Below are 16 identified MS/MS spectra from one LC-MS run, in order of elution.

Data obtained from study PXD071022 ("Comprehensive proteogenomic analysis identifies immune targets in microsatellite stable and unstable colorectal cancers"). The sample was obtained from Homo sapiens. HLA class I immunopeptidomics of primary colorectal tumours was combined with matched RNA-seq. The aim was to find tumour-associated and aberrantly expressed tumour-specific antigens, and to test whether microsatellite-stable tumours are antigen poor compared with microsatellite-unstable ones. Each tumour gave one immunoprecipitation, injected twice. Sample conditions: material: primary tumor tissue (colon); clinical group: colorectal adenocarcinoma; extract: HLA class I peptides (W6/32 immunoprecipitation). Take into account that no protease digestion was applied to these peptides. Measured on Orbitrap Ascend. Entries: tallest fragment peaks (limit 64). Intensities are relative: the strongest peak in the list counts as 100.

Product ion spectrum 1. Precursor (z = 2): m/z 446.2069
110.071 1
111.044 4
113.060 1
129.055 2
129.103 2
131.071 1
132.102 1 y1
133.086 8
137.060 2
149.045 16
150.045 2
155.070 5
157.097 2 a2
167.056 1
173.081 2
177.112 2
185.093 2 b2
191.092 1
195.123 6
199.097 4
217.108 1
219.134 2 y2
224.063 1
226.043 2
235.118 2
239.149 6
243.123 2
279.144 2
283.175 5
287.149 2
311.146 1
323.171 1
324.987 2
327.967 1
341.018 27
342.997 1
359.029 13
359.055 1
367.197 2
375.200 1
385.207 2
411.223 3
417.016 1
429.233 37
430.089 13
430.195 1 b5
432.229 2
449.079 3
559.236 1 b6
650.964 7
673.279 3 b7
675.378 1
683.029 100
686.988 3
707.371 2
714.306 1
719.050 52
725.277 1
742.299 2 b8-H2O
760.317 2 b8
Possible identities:
- SPTGSENSL (confidence 0.90)
Error: +1.2 ppm

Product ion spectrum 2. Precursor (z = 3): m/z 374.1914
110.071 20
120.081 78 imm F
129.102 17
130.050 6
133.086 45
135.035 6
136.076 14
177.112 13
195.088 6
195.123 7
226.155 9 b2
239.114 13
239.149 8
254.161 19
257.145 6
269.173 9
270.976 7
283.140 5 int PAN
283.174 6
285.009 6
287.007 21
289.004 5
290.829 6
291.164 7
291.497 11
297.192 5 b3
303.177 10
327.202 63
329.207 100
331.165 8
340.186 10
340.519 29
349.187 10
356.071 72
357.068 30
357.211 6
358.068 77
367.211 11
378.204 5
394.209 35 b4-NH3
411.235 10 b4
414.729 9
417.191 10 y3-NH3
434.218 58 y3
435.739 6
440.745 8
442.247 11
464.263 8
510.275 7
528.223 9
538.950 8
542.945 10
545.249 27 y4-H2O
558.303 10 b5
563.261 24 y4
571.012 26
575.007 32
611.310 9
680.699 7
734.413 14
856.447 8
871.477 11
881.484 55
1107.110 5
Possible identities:
- KPANFEQRM (confidence 0.99)
Error: +2.5 ppm

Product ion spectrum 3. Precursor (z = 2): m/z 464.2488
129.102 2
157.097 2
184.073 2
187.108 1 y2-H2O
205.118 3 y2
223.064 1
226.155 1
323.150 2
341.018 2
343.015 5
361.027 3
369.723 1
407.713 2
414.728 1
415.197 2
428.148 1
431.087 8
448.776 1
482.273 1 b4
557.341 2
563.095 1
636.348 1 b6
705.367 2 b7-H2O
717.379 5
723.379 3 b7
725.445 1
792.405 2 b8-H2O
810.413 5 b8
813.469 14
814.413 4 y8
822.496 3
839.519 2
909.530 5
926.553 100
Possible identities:
- LPRDPGSSV (confidence 0.90)
Error: +1.0 ppm

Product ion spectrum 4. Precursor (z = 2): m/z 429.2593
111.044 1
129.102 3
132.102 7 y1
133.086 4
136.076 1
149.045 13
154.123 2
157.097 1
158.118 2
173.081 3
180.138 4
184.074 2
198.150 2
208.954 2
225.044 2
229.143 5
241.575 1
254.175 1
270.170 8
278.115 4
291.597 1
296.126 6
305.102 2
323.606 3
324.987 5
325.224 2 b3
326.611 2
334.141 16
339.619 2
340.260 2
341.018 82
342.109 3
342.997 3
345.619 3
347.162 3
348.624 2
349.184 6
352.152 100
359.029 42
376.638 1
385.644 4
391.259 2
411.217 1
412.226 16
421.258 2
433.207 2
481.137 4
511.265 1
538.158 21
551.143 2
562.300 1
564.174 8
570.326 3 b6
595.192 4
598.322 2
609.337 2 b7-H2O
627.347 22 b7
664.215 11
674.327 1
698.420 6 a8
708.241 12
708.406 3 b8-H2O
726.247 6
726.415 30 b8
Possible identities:
- KPVGSTGVI (confidence 0.90)
Error: +2.6 ppm

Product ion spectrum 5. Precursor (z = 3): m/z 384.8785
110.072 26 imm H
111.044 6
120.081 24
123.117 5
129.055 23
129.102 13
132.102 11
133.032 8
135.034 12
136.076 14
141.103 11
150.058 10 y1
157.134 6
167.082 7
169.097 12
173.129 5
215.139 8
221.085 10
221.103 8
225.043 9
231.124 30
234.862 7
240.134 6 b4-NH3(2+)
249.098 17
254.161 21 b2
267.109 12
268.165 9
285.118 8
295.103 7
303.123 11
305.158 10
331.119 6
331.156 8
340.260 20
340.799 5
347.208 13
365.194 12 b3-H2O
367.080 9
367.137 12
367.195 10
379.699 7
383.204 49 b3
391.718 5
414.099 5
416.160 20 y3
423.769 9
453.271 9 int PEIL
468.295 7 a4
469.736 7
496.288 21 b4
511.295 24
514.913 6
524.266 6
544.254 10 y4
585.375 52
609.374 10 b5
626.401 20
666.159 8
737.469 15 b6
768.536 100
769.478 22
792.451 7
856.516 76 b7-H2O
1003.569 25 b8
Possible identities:
- RPEILKHEM (confidence 0.99)
Error: +1.3 ppm

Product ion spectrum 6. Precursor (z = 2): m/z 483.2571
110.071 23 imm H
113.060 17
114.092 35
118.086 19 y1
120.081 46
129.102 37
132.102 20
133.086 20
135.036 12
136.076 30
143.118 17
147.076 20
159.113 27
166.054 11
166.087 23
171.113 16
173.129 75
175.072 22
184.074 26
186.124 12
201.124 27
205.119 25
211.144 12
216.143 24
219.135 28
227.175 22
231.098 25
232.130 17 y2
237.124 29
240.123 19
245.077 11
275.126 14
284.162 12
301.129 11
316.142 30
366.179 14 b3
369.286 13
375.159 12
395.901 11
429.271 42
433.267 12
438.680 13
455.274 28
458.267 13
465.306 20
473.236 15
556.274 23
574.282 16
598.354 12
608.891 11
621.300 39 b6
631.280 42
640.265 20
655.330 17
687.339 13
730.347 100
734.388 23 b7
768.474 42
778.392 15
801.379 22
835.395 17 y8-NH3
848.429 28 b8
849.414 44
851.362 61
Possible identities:
- IHDPTGLNV (confidence 0.90)
Error: +1.9 ppm

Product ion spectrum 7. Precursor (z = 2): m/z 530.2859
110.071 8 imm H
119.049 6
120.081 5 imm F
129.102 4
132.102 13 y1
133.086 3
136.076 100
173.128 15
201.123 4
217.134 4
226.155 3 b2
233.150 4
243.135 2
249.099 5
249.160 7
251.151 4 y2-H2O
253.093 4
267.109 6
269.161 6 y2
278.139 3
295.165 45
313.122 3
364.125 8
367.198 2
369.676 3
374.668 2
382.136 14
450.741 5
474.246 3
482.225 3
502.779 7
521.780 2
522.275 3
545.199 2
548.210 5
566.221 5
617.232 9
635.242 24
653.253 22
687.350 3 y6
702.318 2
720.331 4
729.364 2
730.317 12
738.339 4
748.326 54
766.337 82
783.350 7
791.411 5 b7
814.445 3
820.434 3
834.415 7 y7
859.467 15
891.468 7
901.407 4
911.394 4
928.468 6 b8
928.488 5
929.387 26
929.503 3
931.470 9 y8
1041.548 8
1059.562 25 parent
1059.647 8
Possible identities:
- KPFFSPSHI (confidence 0.99)
Error: +2.2 ppm
Another precursor seems to contribute: EHDPSSIYL/2 at m/z 530.75, with b2 (267.109); y2 (295.165); b3 (382.136); b5 (566.221); b6 (653.253); b7 (766.337)

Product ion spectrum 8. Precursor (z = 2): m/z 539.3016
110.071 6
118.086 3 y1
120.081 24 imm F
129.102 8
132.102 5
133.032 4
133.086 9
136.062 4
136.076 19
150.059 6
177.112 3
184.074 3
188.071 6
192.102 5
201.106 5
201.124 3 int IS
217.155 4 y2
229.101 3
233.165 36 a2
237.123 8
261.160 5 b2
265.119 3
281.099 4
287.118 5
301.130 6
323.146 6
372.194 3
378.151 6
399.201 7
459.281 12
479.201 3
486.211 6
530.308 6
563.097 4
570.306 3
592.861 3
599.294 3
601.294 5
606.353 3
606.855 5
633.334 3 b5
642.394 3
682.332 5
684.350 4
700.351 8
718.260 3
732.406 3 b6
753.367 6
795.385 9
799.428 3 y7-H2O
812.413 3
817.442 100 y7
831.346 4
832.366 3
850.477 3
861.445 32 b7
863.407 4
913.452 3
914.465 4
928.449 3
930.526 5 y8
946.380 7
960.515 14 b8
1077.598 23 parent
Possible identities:
- FISERVEVV (confidence 0.99)
Error: +1.9 ppm
Another precursor seems to contribute: ANHYITPMM/2 at m/z 539.25, with y1 (150.059); y2 (281.099); b3 (323.146); y3 (378.151); y4 (479.201); b4 (486.211); b5 (599.294)

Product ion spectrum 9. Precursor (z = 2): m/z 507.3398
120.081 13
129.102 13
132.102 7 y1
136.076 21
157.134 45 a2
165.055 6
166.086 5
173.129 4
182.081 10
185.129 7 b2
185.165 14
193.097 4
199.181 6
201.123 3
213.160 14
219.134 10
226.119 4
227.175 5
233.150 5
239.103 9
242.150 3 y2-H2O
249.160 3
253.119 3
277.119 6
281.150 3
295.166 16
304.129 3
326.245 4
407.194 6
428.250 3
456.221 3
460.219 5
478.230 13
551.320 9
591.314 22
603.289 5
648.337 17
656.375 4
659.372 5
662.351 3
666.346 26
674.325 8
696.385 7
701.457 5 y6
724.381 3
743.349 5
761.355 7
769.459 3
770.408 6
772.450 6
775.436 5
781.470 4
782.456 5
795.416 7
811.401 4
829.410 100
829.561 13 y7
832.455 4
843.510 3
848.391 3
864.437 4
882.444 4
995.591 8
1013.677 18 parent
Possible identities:
- ALKIKISQI (confidence 0.85)
- none of these (confidence 0.15)
Error: +0.6 ppm
Another precursor seems to contribute: ALYDKALGY/2 at m/z 507.27, with y1 (182.081); y2 (239.103); y5 (551.320); b5 (591.314); b6 (662.351); y6 (666.346); b7 (775.436); y7 (829.410); b8 (832.455)

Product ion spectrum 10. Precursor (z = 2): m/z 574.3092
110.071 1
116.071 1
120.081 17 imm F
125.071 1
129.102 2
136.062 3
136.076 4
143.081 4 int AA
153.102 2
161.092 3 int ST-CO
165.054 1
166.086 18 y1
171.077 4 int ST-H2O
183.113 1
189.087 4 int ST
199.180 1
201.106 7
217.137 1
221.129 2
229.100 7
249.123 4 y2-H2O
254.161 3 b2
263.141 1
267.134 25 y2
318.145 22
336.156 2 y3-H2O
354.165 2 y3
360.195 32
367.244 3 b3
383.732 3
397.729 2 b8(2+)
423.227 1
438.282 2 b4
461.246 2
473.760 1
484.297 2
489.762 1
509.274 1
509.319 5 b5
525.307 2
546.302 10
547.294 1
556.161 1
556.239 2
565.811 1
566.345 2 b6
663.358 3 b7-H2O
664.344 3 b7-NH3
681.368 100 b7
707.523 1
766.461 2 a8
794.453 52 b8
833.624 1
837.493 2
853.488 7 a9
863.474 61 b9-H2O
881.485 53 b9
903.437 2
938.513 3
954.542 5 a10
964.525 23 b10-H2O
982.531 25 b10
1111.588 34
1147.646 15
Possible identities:
- RPIAAGDISTF (confidence 0.99)
Error: +0.5 ppm

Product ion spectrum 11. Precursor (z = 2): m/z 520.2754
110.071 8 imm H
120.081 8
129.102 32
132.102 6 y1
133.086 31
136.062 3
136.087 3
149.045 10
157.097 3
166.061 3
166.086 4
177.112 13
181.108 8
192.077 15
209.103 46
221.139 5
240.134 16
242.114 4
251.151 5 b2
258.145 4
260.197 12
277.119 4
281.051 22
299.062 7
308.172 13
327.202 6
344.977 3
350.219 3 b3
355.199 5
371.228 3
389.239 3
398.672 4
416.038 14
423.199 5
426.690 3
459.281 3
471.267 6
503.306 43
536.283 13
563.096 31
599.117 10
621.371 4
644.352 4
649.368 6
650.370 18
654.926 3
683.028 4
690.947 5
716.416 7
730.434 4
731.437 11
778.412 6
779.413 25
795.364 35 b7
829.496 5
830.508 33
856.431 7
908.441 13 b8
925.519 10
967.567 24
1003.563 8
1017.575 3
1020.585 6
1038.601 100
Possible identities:
- IHVDQSDLL (confidence 0.90)
Error: +1.6 ppm
Another precursor seems to contribute: AHVDLIEKL/2 at m/z 519.30, with b2 (209.103); y2 (260.197); b3 (308.172); y3 (389.239); b4 (423.199); b5 (536.283); b6 (649.368); y6 (730.434); b7 (778.412)

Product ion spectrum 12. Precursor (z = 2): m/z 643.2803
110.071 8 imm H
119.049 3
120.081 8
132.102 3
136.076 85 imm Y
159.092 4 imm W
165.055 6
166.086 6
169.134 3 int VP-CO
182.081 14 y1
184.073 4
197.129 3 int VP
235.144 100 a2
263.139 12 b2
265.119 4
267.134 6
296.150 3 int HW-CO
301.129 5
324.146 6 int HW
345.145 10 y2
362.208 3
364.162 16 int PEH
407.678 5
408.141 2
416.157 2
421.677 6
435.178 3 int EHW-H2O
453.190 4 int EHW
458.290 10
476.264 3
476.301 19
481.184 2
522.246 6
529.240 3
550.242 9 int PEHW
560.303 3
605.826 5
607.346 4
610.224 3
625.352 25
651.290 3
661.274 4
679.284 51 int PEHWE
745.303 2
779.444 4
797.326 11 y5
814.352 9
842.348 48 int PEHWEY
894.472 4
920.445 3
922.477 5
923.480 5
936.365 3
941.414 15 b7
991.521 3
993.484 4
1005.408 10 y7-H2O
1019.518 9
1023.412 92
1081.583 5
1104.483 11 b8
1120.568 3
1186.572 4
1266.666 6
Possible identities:
- YVPEHWEYY (confidence 0.95)
Error: +0.7 ppm

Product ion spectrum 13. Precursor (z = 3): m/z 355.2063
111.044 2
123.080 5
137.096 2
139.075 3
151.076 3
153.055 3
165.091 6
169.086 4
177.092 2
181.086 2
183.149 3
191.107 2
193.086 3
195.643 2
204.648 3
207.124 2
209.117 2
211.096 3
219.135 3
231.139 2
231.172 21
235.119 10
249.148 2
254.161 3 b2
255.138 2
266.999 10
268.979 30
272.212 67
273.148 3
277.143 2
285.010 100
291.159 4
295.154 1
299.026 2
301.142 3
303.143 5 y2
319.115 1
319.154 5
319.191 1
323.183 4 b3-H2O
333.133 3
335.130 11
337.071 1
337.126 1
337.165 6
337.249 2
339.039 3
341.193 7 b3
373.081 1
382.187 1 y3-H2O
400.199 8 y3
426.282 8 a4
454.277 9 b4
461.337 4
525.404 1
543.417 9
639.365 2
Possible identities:
- RPSLPLPHF (confidence 0.90)
Error: -0.4 ppm

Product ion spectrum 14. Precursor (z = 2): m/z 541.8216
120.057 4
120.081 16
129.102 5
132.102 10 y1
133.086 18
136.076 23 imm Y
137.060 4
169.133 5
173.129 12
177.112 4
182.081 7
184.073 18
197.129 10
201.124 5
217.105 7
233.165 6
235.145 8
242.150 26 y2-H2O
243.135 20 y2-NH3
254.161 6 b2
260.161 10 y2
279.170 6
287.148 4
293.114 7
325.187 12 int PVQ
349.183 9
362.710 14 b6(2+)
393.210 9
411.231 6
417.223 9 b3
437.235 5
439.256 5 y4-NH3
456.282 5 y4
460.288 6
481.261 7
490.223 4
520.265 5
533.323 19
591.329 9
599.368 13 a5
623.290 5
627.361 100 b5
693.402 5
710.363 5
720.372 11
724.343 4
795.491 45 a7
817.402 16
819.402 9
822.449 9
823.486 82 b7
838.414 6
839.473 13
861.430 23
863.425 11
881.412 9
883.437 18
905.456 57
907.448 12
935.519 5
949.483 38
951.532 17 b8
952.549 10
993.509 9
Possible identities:
- RPYPLPVQL (confidence 0.99)
Error: +0.2 ppm

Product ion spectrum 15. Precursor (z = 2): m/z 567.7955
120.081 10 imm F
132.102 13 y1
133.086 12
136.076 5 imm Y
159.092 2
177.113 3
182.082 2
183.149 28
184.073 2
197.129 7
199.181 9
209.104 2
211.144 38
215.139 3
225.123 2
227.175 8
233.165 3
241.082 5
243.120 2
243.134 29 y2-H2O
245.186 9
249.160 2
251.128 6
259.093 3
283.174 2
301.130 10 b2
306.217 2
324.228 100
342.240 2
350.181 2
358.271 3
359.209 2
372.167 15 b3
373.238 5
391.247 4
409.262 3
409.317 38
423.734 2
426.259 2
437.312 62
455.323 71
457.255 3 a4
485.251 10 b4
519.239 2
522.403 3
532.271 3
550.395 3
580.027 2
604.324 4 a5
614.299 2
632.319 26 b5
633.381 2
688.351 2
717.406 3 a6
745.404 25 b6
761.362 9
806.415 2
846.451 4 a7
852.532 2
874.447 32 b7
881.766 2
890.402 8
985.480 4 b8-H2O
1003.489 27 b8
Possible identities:
- YHAIFLEEL (confidence 0.99)
Error: +0.6 ppm

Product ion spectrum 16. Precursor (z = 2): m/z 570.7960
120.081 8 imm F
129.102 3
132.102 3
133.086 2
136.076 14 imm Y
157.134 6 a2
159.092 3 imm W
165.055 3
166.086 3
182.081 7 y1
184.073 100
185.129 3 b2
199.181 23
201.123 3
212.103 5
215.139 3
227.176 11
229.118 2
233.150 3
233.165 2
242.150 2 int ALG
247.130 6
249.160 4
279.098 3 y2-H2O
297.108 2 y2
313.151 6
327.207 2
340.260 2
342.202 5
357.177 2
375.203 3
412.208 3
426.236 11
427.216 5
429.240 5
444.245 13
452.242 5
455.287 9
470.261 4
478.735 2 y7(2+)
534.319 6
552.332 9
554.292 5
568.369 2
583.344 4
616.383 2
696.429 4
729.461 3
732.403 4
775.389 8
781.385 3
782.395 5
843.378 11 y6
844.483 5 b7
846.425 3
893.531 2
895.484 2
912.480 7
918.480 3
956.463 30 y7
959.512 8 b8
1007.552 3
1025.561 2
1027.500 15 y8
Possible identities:
- LALGRFWDY (confidence 0.99)
Error: +0.9 ppm